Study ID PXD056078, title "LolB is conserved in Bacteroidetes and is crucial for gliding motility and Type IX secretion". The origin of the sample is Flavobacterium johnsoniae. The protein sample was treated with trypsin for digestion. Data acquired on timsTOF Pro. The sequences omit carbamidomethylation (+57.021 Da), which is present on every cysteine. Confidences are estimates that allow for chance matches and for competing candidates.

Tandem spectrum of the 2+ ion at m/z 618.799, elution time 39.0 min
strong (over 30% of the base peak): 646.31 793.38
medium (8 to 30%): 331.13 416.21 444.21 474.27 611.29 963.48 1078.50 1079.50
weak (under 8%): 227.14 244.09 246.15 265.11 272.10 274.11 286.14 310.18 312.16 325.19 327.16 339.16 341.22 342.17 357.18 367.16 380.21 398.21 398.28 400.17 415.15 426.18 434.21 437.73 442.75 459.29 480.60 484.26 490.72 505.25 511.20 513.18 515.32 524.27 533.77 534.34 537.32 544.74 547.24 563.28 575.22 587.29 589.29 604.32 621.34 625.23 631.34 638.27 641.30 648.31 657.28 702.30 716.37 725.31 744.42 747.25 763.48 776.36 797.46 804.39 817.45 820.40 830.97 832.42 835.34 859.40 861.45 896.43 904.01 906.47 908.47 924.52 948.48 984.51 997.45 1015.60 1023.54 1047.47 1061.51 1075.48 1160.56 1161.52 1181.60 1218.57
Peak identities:
int. ADG 244.09
y2 246.15
b3 274.11
b4 331.13
int. ADGI 357.18
a5 416.21
b5 444.21
y4 474.27
y5 589.29
y6 646.31
b7 648.31
y7-NH3 776.36
y7 793.38
y8 906.47
y9 963.48
y10-NH3 1061.51
y10 1078.50
y10 13C 1079.50
Best match: SADGIFGDLDAR 99%
PTMs: none; Chemical formula: C52H81N15O20; Calculated mass: 1235.5782 Da; Bonds covered: 8 of 11